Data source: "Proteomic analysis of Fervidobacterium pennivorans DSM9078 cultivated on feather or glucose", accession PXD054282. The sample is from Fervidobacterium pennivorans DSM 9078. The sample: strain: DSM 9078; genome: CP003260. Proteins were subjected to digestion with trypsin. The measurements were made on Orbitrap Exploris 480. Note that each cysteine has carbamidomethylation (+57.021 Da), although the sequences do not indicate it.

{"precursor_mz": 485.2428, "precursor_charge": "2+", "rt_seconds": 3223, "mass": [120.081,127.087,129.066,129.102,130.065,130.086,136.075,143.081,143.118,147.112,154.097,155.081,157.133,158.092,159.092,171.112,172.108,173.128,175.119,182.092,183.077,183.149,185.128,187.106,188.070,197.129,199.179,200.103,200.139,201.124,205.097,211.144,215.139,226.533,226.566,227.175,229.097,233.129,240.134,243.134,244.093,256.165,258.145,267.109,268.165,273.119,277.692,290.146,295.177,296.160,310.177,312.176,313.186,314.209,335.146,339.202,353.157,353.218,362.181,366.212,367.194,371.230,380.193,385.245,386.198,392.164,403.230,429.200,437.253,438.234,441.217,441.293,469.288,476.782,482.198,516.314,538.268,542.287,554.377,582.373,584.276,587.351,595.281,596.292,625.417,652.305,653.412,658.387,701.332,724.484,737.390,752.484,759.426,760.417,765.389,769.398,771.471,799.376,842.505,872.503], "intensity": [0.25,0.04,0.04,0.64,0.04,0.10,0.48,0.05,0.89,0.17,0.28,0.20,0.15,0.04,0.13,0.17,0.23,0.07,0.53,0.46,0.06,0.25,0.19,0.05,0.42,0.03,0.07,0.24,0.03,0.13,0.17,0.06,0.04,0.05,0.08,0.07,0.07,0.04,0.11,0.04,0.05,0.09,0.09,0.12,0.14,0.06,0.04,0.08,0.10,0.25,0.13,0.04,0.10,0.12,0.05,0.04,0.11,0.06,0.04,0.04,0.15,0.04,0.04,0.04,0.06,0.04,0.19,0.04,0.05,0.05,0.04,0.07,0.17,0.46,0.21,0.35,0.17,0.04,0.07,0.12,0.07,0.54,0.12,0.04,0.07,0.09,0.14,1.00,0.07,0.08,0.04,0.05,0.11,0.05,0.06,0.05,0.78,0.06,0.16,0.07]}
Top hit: GISQHELW
ID confidence: very weak, 35%
Precursor neutral mass: 968.471 Da
Fragment matches: {"205.10": "y1", "584.28": "y4", "799.38": "y6", "171.11": "b2", "258.15": "b3", "652.31": "b6", "765.39": "b7", "240.13": "b3-18", "143.12": "a2", "737.39": "a7", "159.09": "W immonium"}